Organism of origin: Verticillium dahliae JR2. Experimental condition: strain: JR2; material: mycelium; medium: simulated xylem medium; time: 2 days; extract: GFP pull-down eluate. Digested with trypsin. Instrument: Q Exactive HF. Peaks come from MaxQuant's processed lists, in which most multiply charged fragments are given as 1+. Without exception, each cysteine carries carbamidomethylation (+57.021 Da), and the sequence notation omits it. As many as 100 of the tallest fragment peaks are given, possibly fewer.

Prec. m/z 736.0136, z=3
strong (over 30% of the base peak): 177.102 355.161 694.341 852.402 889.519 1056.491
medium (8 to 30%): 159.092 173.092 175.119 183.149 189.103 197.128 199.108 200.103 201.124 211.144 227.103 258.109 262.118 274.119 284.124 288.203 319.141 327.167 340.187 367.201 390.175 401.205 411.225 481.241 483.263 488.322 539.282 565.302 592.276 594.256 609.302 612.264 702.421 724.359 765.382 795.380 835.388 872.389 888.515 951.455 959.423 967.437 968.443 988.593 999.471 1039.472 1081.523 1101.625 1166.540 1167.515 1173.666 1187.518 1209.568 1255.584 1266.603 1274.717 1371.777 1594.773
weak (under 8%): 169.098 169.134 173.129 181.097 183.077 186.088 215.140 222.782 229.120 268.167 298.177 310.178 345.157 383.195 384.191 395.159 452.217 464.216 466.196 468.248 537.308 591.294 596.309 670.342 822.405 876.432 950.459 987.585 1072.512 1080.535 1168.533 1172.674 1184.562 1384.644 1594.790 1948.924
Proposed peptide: GAEPEGAPLEAQGFGWQNGYK - 99%
Modified residues: none
Calculated monoisotopic mass: 2205.0127 Da
Matched intensity: 46%
Backbone bonds with an ion: 15 of 20
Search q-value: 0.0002
From protein: Catalase-peroxidase (katG, A0A2J8CR15)
Protein positions: 297-317
Organism: Verticillium dahliae
Cleavage: one end was not made by the enzyme
Order not shown by the fragments: G1-A2, E5-A7, P8-L9, Y20-K21
Peak identities: y2 +YK 310.178, y3 +G 367.201, y4 +N 481.241, y5 +Q 609.302, y6 +W 795.380, y7 +G 852.402, y8 +F 999.471, y9 +G 1056.491, y10 +Q 1184.562, y11 +A 1255.584, y12 +E 1384.644, y14 +PL 1594.773, y18 1948.924, y19 2+ +E 1039.472, b3 +GAE 258.109, b4 +P 355.161, b7 +EGA 612.264, b9 +PL 822.405, b10 +E 951.455, y4-NH3 464.216, y5-NH3 592.276, y7-NH3 835.388, y10-NH3 1167.515, b5-H2O 466.196, b7-H2O 594.256, a4 327.167, int. GFG 262.118, int. PEG 284.124, int. PLE 340.187, int. APLE 411.225, int. PEGAP 452.217, int. PLEAQ 539.282, int. PEGAPL 565.302, int. PLEAQG 596.309, imm W 159.092